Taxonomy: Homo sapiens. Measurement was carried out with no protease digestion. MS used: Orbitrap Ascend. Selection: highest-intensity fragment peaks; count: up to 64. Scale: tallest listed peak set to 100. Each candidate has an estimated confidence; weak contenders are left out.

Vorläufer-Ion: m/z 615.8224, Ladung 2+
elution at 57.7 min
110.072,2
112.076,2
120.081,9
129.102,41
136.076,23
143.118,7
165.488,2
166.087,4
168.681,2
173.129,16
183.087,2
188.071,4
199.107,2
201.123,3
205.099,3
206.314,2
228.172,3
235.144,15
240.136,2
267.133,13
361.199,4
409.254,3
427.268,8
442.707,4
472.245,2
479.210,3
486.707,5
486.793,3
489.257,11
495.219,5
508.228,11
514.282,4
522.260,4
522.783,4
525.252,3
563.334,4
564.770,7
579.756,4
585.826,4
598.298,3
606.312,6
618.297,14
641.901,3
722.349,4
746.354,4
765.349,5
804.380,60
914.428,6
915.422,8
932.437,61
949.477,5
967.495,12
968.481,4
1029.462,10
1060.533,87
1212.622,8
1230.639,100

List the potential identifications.
1) AVKQWEQRW (confidence 0.99)

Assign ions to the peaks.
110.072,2 ?
112.076,2 ?
120.081,9 ?
129.102,41 ?
136.076,23 ?
143.118,7 a2
165.488,2 ?
166.087,4 ?
168.681,2 ?
173.129,16 ?
183.087,2 ?
188.071,4 ?
199.107,2 ?
201.123,3 ?
205.099,3 y1
206.314,2 ?
228.172,3 internal VK
235.144,15 ?
240.136,2 ?
267.133,13 ?
361.199,4 y2
409.254,3 b4-H2O
427.268,8 b4
442.707,4 ?
472.245,2 ?
479.210,3 ?
486.707,5 ?
486.793,3 ?
489.257,11 y3
495.219,5 ?
508.228,11 ?
514.282,4 ?
522.260,4 y7-NH3++
522.783,4 ?
525.252,3 ?
563.334,4 ?
564.770,7 ?
579.756,4 ?
585.826,4 ?
598.298,3 ?
606.312,6 ?
618.297,14 y4
641.901,3 ?
722.349,4 ?
746.354,4 ?
765.349,5 ?
804.380,60 y5
914.428,6 y6-H2O
915.422,8 ?
932.437,61 y6
949.477,5 ?
967.495,12 ?
968.481,4 ?
1029.462,10 ?
1060.533,87 y7
1212.622,8 ?
1230.639,100 prec

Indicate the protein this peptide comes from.
Mediator of RNA polymerase II transcription subunit 16 (MED16, Q9Y2X0), residues 815 to 823.

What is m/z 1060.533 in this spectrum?
The signal at m/z 1060.533 is annotated y7: the last 7 residues (KQWEQRW), charge 1+.

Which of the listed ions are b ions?
b4.